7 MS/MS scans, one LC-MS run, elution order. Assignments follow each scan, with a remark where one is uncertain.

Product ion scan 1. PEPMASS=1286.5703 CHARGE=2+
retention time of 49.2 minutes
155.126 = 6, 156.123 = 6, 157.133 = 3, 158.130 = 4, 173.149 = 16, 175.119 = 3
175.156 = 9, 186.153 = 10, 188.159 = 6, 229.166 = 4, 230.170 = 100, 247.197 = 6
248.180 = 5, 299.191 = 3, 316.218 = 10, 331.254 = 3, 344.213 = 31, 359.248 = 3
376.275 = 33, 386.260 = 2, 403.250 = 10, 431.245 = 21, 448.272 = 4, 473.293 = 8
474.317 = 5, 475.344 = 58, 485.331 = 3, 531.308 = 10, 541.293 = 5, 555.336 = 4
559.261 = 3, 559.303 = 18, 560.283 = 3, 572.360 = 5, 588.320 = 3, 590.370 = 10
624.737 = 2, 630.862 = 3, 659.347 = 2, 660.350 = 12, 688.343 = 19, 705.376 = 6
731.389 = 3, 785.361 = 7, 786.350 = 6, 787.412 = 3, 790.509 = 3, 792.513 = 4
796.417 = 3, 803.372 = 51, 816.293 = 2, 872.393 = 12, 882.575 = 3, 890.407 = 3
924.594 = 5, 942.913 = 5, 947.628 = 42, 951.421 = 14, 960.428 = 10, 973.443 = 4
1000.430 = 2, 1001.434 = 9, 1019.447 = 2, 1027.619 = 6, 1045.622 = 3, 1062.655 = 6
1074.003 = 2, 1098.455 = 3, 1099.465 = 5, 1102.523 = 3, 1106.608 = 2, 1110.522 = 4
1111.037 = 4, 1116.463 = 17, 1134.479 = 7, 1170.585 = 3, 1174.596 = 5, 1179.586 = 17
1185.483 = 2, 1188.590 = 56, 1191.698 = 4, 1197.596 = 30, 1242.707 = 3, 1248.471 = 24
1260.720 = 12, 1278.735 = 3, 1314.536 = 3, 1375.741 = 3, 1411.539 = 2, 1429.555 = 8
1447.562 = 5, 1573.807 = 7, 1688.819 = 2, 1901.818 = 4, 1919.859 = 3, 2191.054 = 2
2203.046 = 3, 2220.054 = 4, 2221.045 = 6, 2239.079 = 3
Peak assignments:
* 230.170 = whole tag
* 316.218 = a1
* 344.213 = b1
* 359.248 = y1-NH3
* 376.275 = y1
* 403.250 = a2
* 431.245 = b2
* 473.293 = internal DK(tmt)
* 475.344 = y2
* 531.308 = a3
* 541.293 = b3-H2O
* 559.303 = b3
* 572.360 = y3-H2O
* 588.320 = internal DK(tmt)D
* 590.370 = y3
* 630.862 = y7-H3PO4²⁺
* 660.350 = a4
* 688.343 = b4
* 785.361 = b5-H2O
* 786.350 = b5-NH3
* 803.372 = b5
* 872.393 = b6-H3PO4
* 947.628 = y4
* 1001.434 = b7-H3PO4
* 1045.622 = y5-NH3
* 1062.655 = y5
* 1116.463 = b8-H3PO4
* 1191.698 = y6
* 1260.720 = y7-H3PO4
* 1375.741 = y8-H3PO4
Possible sequences:
- (tmt)-NSQEDS(ph)EDS(ph)EDK(tmt)DVK(tmt), 0.99
Molecular formula: C90[13C]12H167N22[15N]3O47P2; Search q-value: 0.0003; Protein's organism: Homo sapiens; Measured neutral mass: 2571.126 Da; Stretches of unproven order: S6-S9

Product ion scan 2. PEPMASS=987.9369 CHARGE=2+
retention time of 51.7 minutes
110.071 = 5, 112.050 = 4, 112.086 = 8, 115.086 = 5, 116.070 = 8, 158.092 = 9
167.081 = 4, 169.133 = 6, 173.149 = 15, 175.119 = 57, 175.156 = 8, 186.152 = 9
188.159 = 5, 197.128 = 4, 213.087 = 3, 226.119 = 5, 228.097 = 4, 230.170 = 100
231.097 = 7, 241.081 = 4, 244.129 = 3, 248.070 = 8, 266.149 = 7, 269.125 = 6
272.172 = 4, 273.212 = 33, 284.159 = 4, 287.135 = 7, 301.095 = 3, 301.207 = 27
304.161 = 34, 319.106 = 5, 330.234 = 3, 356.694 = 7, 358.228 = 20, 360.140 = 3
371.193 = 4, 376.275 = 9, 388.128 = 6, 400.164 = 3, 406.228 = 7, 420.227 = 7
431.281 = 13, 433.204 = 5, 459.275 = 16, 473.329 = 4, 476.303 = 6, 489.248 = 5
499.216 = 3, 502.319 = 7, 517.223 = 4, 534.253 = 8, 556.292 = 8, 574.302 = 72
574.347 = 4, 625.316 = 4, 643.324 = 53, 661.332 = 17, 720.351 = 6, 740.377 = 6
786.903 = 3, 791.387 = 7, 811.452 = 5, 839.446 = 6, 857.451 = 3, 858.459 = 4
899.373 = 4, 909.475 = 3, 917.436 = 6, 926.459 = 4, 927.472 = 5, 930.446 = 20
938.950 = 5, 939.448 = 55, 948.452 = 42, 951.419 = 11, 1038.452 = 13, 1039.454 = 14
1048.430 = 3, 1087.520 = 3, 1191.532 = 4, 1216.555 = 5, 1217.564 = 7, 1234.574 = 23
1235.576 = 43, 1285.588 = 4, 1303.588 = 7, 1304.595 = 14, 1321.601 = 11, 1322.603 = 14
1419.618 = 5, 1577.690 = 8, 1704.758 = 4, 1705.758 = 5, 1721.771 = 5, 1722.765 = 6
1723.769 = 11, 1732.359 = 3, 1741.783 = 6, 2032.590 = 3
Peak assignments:
* 112.086 = immonium R-NH3
* 158.092 = y1-NH3
* 169.133 = internal PV-CO
* 175.119 = y1
* 197.128 = internal PV
* 213.087 = internal TE-H2O
* 230.170 = whole tag
* 231.097 = internal TE
* 248.070 = internal SC(cam)
* 266.149 = internal PVS-H2O
* 273.212 = a1
* 284.159 = internal PVS
* 287.135 = y2-NH3
* 301.095 = internal SC(cam)A-H2O
* 301.207 = b1
* 304.161 = y2
* 319.106 = internal SC(cam)A
* 330.234 = a2
* 358.228 = b2
* 360.140 = internal TEE
* 431.281 = a3
* 433.204 = y3
* 459.275 = b3
* 517.223 = y4-NH3
* 534.253 = y4
* 556.292 = b4-H2O
* 574.302 = b4
* 643.324 = b5-H3PO4
* 720.351 = y6
* 740.377 = b6-H3PO4
* 791.387 = y7
* 839.446 = b7-H3PO4
* 938.950 = parent-H3PO4²⁺
* 951.419 = y8
* 1038.452 = y9
* 1039.454 = y9 iso1
* 1216.555 = y11-H2O
* 1217.564 = y11-H2O iso1
* 1234.574 = y11
* 1303.588 = y12-H3PO4
Possible sequences:
- (tmt)-AGTDS(ph)PVSC(cam)ASVTEER, 0.99
Molecular formula: C73[13C]4H129N21[15N]O34PS; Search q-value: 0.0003; Protein's organism: Homo sapiens; Measured neutral mass: 1973.859 Da; Stretches of unproven order: P6-V7, S11-V12

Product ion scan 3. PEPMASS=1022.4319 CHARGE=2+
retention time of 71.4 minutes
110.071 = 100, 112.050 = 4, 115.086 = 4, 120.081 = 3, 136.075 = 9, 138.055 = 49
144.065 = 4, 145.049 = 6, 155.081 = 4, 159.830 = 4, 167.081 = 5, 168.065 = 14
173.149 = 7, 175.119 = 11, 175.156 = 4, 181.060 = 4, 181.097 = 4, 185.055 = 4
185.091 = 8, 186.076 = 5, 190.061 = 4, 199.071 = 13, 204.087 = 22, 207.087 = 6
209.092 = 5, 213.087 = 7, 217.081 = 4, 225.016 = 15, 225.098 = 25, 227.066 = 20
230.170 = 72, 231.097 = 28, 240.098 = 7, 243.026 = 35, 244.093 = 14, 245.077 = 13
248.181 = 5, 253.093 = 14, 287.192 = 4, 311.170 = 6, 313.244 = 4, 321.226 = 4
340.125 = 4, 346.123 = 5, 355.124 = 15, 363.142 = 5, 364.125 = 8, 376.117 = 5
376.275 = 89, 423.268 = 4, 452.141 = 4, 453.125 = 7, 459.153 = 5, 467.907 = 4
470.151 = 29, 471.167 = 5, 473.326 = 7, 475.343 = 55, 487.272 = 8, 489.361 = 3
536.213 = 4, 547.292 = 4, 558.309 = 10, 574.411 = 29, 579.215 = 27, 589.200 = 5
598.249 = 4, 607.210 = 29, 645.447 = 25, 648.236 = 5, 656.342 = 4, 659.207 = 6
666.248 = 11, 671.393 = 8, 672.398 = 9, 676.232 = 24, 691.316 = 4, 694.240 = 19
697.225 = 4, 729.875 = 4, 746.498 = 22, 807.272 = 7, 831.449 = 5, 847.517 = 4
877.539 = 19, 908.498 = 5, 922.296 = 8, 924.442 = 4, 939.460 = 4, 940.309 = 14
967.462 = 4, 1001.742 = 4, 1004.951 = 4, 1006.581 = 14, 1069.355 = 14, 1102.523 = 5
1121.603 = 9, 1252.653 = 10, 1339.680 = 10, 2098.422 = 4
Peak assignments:
* 110.071 = immonium H
* 207.087 = internal HS-H2O
* 217.081 = internal DE-CO
* 225.098 = internal HS
* 227.066 = b2-H3PO4
* 230.170 = whole tag
* 244.093 = internal DQ
* 245.077 = internal DE
* 253.093 = internal DH
* 340.125 = internal DHS
* 355.124 = b3-H3PO4
* 376.117 = internal MDE
* 376.275 = y1
* 453.125 = b7-H2O²⁺
* 470.151 = b4-H3PO4
* 471.167 = internal DHSM
* 475.343 = y2
* 574.411 = y3
* 607.210 = b5-H3PO4
* 645.447 = y4
* 694.240 = b6-H3PO4
* 729.875 = y11-H2O²⁺
* 746.498 = y5
* 877.539 = y6
* 940.309 = b8-H3PO4
* 1006.581 = y7
* 1069.355 = b9-H3PO4
* 1121.603 = y8
* 1252.653 = y9
* 1339.680 = y10
Possible sequences:
- (ac)-S(ph)DQDHSMDEMTAVVK(tmt), 0.99
Molecular formula: C77[13C]4H132N20[15N]O34PS2; Protein's organism: Homo sapiens; Measured neutral mass: 2042.849 Da; Stretches of unproven order: S1-H5

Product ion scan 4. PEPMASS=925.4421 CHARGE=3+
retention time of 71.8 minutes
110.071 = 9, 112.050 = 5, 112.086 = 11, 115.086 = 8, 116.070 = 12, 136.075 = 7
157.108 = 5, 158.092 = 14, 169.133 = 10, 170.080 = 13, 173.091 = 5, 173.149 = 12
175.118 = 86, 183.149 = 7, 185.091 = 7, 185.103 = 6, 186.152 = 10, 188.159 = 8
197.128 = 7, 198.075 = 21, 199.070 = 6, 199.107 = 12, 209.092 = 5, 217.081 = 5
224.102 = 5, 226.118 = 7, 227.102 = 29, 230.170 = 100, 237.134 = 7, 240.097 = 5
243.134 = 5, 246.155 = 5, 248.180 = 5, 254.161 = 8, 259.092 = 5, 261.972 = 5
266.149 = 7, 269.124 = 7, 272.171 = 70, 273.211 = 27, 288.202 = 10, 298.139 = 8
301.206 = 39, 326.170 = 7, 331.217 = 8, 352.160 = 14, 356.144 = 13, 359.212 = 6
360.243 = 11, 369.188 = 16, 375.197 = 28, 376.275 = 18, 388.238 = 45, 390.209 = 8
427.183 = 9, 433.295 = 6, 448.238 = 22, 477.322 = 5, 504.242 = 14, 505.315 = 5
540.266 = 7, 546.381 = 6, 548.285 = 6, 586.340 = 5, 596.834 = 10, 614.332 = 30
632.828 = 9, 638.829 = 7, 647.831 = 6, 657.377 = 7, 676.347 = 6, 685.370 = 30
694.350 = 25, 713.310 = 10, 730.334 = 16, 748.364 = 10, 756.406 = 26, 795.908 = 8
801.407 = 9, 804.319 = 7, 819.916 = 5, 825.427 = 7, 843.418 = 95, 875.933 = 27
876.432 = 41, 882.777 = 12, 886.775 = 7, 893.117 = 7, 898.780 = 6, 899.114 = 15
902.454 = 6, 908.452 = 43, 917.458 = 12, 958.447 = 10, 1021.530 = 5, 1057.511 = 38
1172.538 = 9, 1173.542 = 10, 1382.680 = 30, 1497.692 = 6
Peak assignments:
* 112.086 = immonium R-NH3
* 157.108 = y1-H2O
* 158.092 = y1-NH3
* 175.118 = y1
* 185.091 = internal SP
* 199.107 = internal TP
* 209.092 = internal PE-H2O
* 227.102 = internal PE
* 230.170 = whole tag
* 254.161 = internal PR
* 259.092 = internal EE
* 273.211 = a1
* 298.139 = internal PEA
* 301.206 = b1
* 326.170 = internal DPI
* 356.144 = internal PEE
* 360.243 = a2
* 369.188 = internal PRD
* 375.197 = y3
* 388.238 = b2
* 427.183 = internal PEEA
* 504.242 = y4
* 540.266 = internal PIDVD
* 586.340 = a4
* 614.332 = b4
* 647.831 = b11-H3PO4²⁺
* 657.377 = a5
* 685.370 = b5
* 694.350 = internal PRDPID
* 713.310 = y6-NH3
* 730.334 = y6
* 756.406 = b6
* 825.427 = b7-H3PO4
* 843.418 = y7
* 875.933 = y15²⁺
* 876.432 = y15²⁺ iso1
* 917.458 = b16-H3PO4²⁺
* 958.447 = y8
* 1057.511 = y9
* 1172.538 = y10
* 1173.542 = y10 iso1
* 1382.680 = y12
* 1497.692 = y13
Possible sequences:
- (tmt)-ASPEAAS(ph)TPRDPIDVDLPEEAER, 0.70
- (tmt)-ASPEAAST(ph)PRDPIDVDLPEEAER, 0.25
Same sequence; the site is what is uncertain.
Protein's organism: Homo sapiens; Measured neutral mass: 2773.304 Da

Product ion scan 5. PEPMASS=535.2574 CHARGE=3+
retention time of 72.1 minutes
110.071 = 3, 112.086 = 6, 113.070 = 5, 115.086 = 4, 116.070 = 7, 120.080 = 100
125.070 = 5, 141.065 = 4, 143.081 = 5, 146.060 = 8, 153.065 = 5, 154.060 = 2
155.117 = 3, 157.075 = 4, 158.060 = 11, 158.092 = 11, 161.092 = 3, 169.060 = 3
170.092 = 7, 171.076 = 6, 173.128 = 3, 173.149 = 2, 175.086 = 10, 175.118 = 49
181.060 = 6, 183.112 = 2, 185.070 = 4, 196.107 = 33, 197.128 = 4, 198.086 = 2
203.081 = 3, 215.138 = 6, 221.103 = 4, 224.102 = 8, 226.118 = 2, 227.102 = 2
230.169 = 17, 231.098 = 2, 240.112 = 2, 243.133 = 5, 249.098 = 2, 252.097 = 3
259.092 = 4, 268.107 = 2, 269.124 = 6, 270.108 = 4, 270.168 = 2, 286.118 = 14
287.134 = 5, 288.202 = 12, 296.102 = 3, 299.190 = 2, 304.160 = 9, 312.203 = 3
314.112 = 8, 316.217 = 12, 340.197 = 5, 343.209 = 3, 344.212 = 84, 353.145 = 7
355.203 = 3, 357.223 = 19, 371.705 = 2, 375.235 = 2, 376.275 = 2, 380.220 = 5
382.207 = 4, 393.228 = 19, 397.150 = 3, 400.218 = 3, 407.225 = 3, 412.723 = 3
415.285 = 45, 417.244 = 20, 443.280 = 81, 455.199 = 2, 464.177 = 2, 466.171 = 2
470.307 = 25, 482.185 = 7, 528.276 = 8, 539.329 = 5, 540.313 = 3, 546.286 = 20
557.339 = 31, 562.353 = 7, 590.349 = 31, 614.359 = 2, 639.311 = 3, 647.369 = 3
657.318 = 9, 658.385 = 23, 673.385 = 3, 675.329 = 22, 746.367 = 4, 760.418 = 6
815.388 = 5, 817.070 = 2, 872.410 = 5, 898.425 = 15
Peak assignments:
* 112.086 = immonium R-NH3
* 120.080 = immonium F
* 158.092 = y1-NH3
* 175.118 = y1
* 215.138 = internal EL-CO
* 230.169 = whole tag
* 231.098 = internal EE-CO
* 243.133 = internal EL
* 259.092 = internal EE
* 287.134 = y2-NH3
* 304.160 = y2
* 316.217 = a1
* 344.212 = b1
* 400.218 = y3-NH3
* 415.285 = a2
* 417.244 = y3
* 443.280 = b2
* 528.276 = y4-H2O
* 546.286 = y4
* 562.353 = a3
* 590.349 = b3
* 657.318 = y5-H2O
* 673.385 = b4-H2O
* 675.329 = y5
* 746.367 = y6
* 760.418 = b5-H3PO4
* 815.388 = y7-H3PO4
Possible sequences:
- (tmt)-NVFTS(ph)AEELER, 0.80
- (tmt)-NVFT(ph)SAEELER, 0.15
Same sequence; the site is what is uncertain.
Measured neutral mass: 1602.750 Da

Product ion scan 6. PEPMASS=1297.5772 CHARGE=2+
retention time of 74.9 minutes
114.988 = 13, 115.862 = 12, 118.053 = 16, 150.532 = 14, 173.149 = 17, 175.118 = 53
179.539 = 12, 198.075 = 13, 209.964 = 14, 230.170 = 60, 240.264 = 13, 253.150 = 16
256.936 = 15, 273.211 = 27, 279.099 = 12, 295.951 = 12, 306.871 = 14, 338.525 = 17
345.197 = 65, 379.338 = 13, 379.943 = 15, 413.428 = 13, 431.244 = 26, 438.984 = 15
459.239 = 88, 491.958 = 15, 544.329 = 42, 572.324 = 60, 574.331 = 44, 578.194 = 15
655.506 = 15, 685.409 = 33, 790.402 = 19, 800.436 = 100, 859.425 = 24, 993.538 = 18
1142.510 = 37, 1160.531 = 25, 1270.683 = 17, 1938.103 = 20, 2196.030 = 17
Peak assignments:
* 175.118 = y1
* 230.170 = whole tag
* 345.197 = b1
* 431.244 = a2
* 459.239 = b2
* 544.329 = a3
* 572.324 = b3
* 574.331 = y6
* 685.409 = b4
* 790.402 = y8
* 800.436 = b5
* 859.425 = y9-H3PO4
Possible sequences:
- (tmt)-DNLLDTYSADQGDS(ph)SEGGTLAR, 0.45
- (tmt)-DNLLDT(ph)YSADQGDSSEGGTLAR, 0.20
- (tmt)-DNLLDTYS(ph)ADQGDSSEGGTLAR, 0.15
- (tmt)-DNLLDTY(ph)SADQGDSSEGGTLAR, 0.10
Same sequence; the site is what is uncertain.
Protein's organism: Homo sapiens; Measured neutral mass: 2593.140 Da

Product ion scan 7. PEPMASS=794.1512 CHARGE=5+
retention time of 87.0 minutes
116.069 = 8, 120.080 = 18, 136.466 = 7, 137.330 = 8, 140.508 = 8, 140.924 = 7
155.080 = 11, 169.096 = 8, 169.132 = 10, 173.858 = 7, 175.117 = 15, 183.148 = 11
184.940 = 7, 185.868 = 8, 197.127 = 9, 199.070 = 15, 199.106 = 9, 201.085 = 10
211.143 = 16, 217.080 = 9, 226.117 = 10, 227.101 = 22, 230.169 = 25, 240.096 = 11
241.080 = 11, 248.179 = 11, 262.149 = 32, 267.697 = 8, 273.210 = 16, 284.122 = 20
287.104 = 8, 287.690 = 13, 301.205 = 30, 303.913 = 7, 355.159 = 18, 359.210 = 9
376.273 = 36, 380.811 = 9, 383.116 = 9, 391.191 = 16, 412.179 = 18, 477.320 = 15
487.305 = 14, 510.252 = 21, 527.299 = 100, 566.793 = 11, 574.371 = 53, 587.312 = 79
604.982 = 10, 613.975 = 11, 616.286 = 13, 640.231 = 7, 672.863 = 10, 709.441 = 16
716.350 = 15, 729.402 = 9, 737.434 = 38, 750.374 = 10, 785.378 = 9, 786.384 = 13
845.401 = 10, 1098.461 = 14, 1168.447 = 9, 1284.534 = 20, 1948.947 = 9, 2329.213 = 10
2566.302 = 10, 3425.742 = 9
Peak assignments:
* 175.117 = y1
* 226.117 = internal GPA
* 230.169 = whole tag
* 262.149 = y2
* 273.210 = a1
* 284.122 = internal PAD
* 301.205 = b1
* 355.159 = internal PEQ
* 391.191 = y3
* 412.179 = internal PADQ
* 527.299 = b3
* 587.312 = y5
* 709.441 = a5
* 716.350 = y6
* 737.434 = b5
* 845.401 = y7
Possible sequences:
- (tmt)-APEPLGPADQSELGPEQLEAEVGES(ph)S(ph)DEEPVESR, 0.50
- (tmt)-APEPLGPADQS(ph)ELGPEQLEAEVGESS(ph)DEEPVESR, 0.20
- (tmt)-APEPLGPADQS(ph)ELGPEQLEAEVGES(ph)SDEEPVESR, 0.20
Same sequence; the site is what is uncertain.
Protein's organism: Homo sapiens; Measured neutral mass: 3965.720 Da

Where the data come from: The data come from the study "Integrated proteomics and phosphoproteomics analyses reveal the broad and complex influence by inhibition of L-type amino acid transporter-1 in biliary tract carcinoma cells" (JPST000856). The sample derives from Homo sapiens. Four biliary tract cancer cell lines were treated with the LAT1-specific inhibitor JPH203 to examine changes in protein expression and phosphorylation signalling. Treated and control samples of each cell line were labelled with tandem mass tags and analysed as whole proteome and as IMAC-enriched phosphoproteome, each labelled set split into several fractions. Sample conditions: strain: HuCCT1; material: biliary tract cancer cells; extract: IMAC phosphopeptide enrichment. Protein cleavage by trypsin. Instrument | Q Exactive.